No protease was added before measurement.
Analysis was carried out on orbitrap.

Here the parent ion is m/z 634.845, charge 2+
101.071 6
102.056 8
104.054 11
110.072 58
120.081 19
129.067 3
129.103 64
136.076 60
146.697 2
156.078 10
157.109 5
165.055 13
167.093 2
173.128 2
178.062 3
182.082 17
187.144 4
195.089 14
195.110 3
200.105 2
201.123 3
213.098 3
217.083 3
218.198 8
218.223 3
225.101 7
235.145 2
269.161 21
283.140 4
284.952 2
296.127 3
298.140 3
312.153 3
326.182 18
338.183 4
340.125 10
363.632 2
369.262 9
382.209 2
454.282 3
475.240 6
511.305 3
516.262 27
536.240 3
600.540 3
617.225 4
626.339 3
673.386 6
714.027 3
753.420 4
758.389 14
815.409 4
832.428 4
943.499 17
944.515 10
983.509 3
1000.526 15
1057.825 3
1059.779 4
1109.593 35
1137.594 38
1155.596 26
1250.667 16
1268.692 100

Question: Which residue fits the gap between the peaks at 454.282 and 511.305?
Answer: A residue mass of 57.021, that of glycine (G), matches the observed gap of 57.023.

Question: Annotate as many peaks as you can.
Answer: 269.161 (y2), 326.182 (y3), 454.282 (y4), 511.305 (y5), 753.420 (y7), 516.262 (b4), 758.389 (b6), 815.409 (b7), 943.499 (b8), 1000.526 (b9), 1137.594 (b10), 983.509 (b9-NH3), 1109.593 (a10), 626.339 (precursor-NH3²⁺), 102.056 (imm(E)), 104.054 (imm(M)), 110.072 (imm(H))

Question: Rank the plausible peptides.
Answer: RMIDIEGKGHL
Certainty: 99%

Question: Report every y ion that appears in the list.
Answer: y2, y3, y4, y5 and y7.

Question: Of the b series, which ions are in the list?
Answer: b4, b6, b7, b8, b9 and b10.

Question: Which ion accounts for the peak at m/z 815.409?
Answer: It is b7 at m/z 815.409: the first 7 residues (RMIDIEG), charge 1+.